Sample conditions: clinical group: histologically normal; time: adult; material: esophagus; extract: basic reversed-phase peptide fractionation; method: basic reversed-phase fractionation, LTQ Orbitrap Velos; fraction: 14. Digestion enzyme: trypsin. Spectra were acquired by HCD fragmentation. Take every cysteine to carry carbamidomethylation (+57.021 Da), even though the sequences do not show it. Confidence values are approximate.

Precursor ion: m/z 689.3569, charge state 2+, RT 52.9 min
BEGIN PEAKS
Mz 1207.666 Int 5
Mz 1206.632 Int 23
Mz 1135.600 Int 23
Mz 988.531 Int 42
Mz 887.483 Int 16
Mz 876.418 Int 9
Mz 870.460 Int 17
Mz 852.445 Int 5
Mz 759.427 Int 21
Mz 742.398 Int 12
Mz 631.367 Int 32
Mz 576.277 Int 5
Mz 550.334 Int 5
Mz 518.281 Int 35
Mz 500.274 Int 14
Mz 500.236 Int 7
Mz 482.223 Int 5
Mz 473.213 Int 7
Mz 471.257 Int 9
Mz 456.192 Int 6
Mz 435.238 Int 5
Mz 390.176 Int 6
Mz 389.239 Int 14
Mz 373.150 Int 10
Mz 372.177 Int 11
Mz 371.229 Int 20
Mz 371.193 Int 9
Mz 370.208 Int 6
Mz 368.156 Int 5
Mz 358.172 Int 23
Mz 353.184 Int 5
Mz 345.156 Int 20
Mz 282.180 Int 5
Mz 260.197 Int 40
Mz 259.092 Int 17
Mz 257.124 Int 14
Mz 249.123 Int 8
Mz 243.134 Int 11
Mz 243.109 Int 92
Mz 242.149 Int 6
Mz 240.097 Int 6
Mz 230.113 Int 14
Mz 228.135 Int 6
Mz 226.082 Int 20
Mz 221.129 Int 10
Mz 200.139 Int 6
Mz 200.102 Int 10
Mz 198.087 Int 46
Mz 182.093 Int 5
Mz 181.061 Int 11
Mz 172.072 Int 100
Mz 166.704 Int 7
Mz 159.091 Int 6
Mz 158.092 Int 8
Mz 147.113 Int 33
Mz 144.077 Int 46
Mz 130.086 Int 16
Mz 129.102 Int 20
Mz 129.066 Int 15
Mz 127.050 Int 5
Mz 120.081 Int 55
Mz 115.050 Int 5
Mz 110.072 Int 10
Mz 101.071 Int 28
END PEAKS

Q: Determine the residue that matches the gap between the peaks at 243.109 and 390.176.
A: Subtraction gives 147.067, which matches the residue mass of phenylalanine (F) (147.068).

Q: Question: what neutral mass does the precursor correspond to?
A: A neutral mass of 1376.699 Da follows from (m/z − 1.00728) × 2.

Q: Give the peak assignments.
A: b1 (172.07); b2 (243.11); imm. F (120.08); a1 (144.08); y8 (988.53); y2 (260.20); y4 (518.28); y1 (147.11); y5 (631.37); imm. Q (101.07); y10 (1206.63); int. TQQ (358.17); y9 (1135.60); y6 (759.43); b2-NH3 (226.08); y3-H2O (371.23); y1-H2O (129.10); y7-NH3 (870.46); int. EE (259.09); y1-NH3 (130.09); y7 (887.48); y3 (389.24); y4-H2O (500.27); int. QQ (257.12); int. TQ (230.11); y6-NH3 (742.40); int. IEE (372.18); int. IE (243.13); b3-NH3 (373.15); int. FT-CO (221.13); int. TQQI (471.26); int. QIE (371.19); int. FT (249.12); int. QIEE (500.24); b4-H2O (473.21); int. QI (242.15); int. QQI (370.21); b3 (390.18); int. QIE-H2O (353.18); y7-H2O²⁺ (435.24)

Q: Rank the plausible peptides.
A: [Carbamyl]-QAFTQQIEELK
Reliability: 0.99

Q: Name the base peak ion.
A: Identity of m/z 172.072: b1 - the first residue (Q), charge 1+.

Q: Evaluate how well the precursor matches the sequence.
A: We calculate m/z 689.3541, so the error is +4.1 ppm.

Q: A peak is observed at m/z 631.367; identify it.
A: The m/z 631.367 peak is y5, meaning the last 5 residues (IEELK), charge 1+.

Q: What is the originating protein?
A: Myosin-2 (MYH2, Q9UKX2), residues 1312 to 1322; number of other genes with the same peptide: 2.